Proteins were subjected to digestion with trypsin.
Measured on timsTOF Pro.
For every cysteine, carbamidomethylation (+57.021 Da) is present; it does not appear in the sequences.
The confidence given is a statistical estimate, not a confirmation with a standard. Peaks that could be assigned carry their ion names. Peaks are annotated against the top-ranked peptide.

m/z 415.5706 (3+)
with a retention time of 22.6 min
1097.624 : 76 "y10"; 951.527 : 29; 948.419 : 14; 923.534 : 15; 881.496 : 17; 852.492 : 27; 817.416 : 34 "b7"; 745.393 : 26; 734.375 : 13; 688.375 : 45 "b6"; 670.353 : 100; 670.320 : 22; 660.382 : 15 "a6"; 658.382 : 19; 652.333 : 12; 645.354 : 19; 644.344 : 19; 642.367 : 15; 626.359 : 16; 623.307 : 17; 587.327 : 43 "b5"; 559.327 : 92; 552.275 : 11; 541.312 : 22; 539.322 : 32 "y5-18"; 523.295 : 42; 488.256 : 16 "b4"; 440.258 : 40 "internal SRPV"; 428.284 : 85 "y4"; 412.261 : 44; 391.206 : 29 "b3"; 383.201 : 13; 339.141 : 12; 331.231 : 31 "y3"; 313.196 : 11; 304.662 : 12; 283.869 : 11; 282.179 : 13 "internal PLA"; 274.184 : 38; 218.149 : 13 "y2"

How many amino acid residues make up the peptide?
The peptide is 11 residues long.

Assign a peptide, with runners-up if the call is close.
FSRPVTEPLAK
Posterior probability: 0.99